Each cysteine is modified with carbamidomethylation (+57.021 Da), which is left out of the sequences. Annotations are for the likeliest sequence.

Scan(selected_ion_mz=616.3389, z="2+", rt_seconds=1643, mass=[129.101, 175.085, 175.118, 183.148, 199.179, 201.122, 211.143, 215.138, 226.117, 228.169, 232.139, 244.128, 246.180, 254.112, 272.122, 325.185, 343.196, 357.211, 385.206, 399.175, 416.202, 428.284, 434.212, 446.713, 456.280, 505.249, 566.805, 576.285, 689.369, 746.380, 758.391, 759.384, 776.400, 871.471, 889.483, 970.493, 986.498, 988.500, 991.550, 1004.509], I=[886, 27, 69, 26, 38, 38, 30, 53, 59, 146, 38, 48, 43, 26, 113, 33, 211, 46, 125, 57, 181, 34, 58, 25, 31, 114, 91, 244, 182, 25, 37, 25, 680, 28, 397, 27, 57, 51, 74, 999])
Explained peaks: {"175.118": "y_1 +R", "232.139": "y_2 +G", "434.212": "y_3 +W[Oxidation]", "505.249": "y_4 +A", "576.285": "y_5 +A", "689.369": "y_6 +L", "776.400": "y_7 +S", "889.483": "y_8 +I", "1004.509": "y_9 +D", "566.805": "y_10++ +K", "228.169": "b_2 +VK", "343.196": "b_3 +D", "456.280": "b_4 +I", "416.202": "y_3-H2O", "758.391": "y_7-H2O", "871.471": "y_8-H2O", "986.498": "y_9-H2O", "211.143": "b_2-NH3", "325.185": "b_3-H2O", "428.284": "a_4", "201.122": "int IS", "244.128": "int KD", "357.211": "int KDI"}
Top candidate: VKDISLAAW[Oxidation]GR (very likely)
Molecular formula: C55H90N16O16
Calculated monoisotopic mass: 1230.6721 Da
Precursor mass error: -7.2 ppm
Intensity explained: 69%
Species: Flavobacterium johnsoniae
Observed mass: 1230.663 Da
Residues whose order the peaks leave open: none

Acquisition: The biological source of the sample is Flavobacterium johnsoniae UW101. Recorded for this sample: strain: UW101; material: soluble fraction; extract: SDS-PAGE gel bands, trypsin digest. Enzyme used for proteolysis: trypsin. Mass spectrometer: Orbitrap Fusion Lumos.